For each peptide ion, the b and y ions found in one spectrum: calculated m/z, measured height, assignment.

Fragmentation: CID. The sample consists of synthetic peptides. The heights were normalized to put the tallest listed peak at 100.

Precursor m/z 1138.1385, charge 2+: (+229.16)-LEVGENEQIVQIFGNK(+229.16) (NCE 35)
343.254	11	b1
376.276	13	y1
472.297	43	b2
490.319	11	y2
547.340	46	y3
571.365	26	b3
628.387	18	b4
694.409	100	y4
702.906	1	y10 2+
757.429	36	b5
807.493	53	y5
824.449	1	y12 2+
852.960	2	y13 2+
871.472	30	b6
935.551	64	y6
1000.515	48	b7
1034.620	68	y7
1128.573	34	b8
1147.704	16	y8
1241.657	67	b9
1275.762	33	y9
1340.726	67	b10
1404.805	9	y10
1468.785	53	b11
1518.848	27	y11
1581.869	44	b12
1647.890	4	y12
1704.912	35	y13
1728.937	22	b13
1785.958	5	b14
1803.980	14	y14
1900.001	8	b15
1933.023	11	y15

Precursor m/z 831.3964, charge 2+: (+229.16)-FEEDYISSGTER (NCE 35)
377.239	8	b1
462.231	3	y4
506.281	16	b2
549.263	5	y5
635.324	14	b3
636.295	14	y6
749.379	13	y7
750.351	100	b4
912.442	96	y8
913.414	54	b5
1026.498	29	b6
1027.469	22	y9
1113.530	10	b7
1156.512	17	y10
1200.562	3	b8
1257.584	2	b9
1285.554	16	y11
1358.631	3	b10
1487.674	14	b11

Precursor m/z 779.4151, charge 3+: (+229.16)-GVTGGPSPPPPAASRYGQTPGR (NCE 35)
287.192	12	b1
329.193	8	y3
386.260	26	b2
430.241	3	y4
467.746	2	y8 2+
487.308	19	b3
511.262	2	y9 2+
544.329	23	b4
546.781	2	y10 2+
558.299	2	y5
582.299	2	y11 2+
601.351	55	b5
615.321	8	y6
630.826	3	y12 2+
679.352	21	y13 2+
698.403	10	b6
727.879	16	y14 2+
785.435	41	b7
819.921	12	y16 2+
861.462	4	b16 2+
868.447	56	y17 2+
882.488	3	b8
889.973	3	b17 2+
896.958	32	y18 2+
925.469	33	y19 2+
934.485	3	y8
954.002	13	b18 2+
975.993	100	y20 2+
979.541	3	b9
1004.526	23	b19 2+
1021.517	2	y9
1025.527	10	y21 2+
1053.052	3	b20 2+
1076.594	2	b10
1081.563	38	b21 2+
1092.554	29	y10
1244.684	10	b12
1260.644	2	y12
1315.721	3	b13
1357.697	3	y13
1402.753	3	b14
1454.750	2	y14
1551.803	1	y15

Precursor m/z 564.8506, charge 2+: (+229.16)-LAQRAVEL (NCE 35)
261.145	2	y2
343.254	16	b1
349.729	28	b4 2+
358.208	1	y6 2+
385.248	13	b5 2+
414.291	11	b2
431.250	2	y4
434.782	28	b6 2+
499.303	100	b7 2+
542.350	16	b3
587.351	3	y5
698.451	3	b4
715.410	6	y6
769.488	9	b5
786.447	33	y7
868.557	6	b6
997.599	2	b7

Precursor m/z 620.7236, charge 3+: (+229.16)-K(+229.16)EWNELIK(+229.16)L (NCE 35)
294.218	4	b1 2+
358.268	2	y4 2+
358.739	47	b2 2+
451.779	22	b3 2+
489.360	49	y2
508.800	38	b4 2+
572.850	100	y7 2+
587.428	4	b1
602.444	46	y3
629.863	53	b6 2+
686.405	59	b7 2+
715.528	37	y4
716.471	19	b2
844.570	38	y5
902.550	2	b3
958.613	14	y6
1016.593	2	b4
1144.693	11	y7
1145.635	9	b5
1258.720	5	b6
1273.735	2	y8
1371.804	5	b7

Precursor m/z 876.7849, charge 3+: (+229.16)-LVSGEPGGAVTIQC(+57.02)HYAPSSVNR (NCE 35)
289.162	2	y2
343.254	11	b1
388.230	2	y3
442.323	11	b2
447.227	2	y8 2+
475.262	4	y4
515.757	7	y9 2+
529.355	9	b3
562.294	4	y5
586.376	7	b4
595.772	11	y10 2+
659.347	100	y6
715.419	83	b5
716.344	30	y12 2+
730.384	78	y7
766.867	24	y13 2+
812.472	31	b6
816.402	7	y14 2+
851.920	6	y15 2+
868.454	31	b15 2+
869.493	4	b7
893.448	48	y8
908.942	6	y17 2+
926.514	13	b8
949.985	46	b16 2+
957.468	54	y18 2+
985.504	100	b17 2+
997.552	30	b9
1021.989	6	y19 2+
1030.506	33	y9
1034.030	6	b18 2+
1050.500	4	y20 2+
1077.546	7	b19 2+
1094.016	9	y21 2+
1096.620	26	b10
1121.062	2	b20 2+
1143.550	20	y22 2+
1170.596	6	b21 2+
1190.537	33	y10
1197.668	15	b11
1227.618	17	b22 2+
1310.752	13	b12
1318.596	24	y11
1431.680	4	y12
1438.810	9	b13
1532.727	7	y13
1598.841	11	b14

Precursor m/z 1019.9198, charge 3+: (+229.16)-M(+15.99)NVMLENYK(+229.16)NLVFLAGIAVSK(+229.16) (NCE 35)
376.276	14	y1
377.206	4	b1
463.308	12	y2
562.376	8	y3
590.317	3	b3
633.413	17	y4
673.934	3	y11 2+
721.357	3	b4
746.497	8	y5
799.428	5	b9 2+
803.519	24	y6
834.442	4	b5
856.449	11	b10 2+
874.556	18	y7
909.584	4	y13 2+
912.991	18	b11 2+
962.525	28	b12 2+
963.484	13	b6
987.640	100	y8
991.116	11	y14 2+
1036.060	7	b13 2+
1048.138	9	y15 2+
1077.527	1	b7
1092.602	16	b14 2+
1112.659	4	y16 2+
1128.120	22	b15 2+
1134.708	18	y9
1156.631	14	b16 2+
1169.201	4	y17 2+
1213.173	5	b17 2+
1233.777	7	y10
1234.721	4	y18 2+
1240.590	4	b8
1248.692	13	b18 2+
1284.255	3	y19 2+
1298.226	5	b19 2+
1341.277	4	y20 2+
1341.742	5	b20 2+
1346.861	3	y11
1460.904	3	y12
1597.848	1	b9

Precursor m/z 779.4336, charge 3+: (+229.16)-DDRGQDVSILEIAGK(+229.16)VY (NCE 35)
345.197	5	b1
401.206	2	b5 2+
458.720	33	b6 2+
460.224	3	b2
508.254	5	b7 2+
551.770	12	b8 2+
608.312	21	b9 2+
638.407	5	y3
664.854	31	b10 2+
695.429	45	y4
729.375	100	b11 2+
766.466	28	y5
768.448	2	y12 2+
785.917	21	b12 2+
821.436	61	b13 2+
849.947	9	b14 2+
879.550	17	y6
916.432	3	b6
939.038	6	y15 2+
996.552	7	y16 2+
1008.593	11	y7
1015.501	2	b7
1028.576	3	b15 2+
1102.533	1	b8
1121.677	6	y8
1215.617	3	b9
1321.793	2	y10
1328.701	2	b10
1420.861	6	y11
1457.743	2	b11

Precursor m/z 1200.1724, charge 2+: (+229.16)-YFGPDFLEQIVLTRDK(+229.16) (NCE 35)
376.276	24	y1
393.234	14	b1
491.303	5	y2
540.302	19	b2
597.323	13	b3
601.377	2	y8 2+
647.404	8	y3
694.376	1	b4
748.451	10	y4
795.974	37	y11 2+
809.403	86	b5
853.488	3	y12 2+
861.536	18	y5
902.014	11	y13 2+
930.525	24	y14 2+
955.025	6	b14 2+
956.472	15	b6
960.604	12	y6
1004.059	30	y15 2+
1012.538	74	b15 2+
1069.556	20	b7
1073.688	9	y7
1201.747	3	y8
1326.657	15	b9
1330.789	16	y9
1439.741	15	b10
1443.873	12	y10
1538.809	13	b11
1590.942	100	y11
1651.893	7	b12
1705.969	5	y12
1752.941	4	b13
1803.021	20	y13
1860.043	28	y14
1909.042	6	b14

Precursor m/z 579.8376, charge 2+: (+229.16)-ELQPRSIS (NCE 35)
219.134	2	y2
306.166	11	y3
359.213	30	b1
427.258	64	b5 2+
462.267	23	y4
470.774	79	b6 2+
472.297	22	b2
527.316	100	b7 2+
559.320	32	y5
600.355	93	b3
687.378	10	y6
697.408	3	b4
800.462	34	y7
940.541	2	b6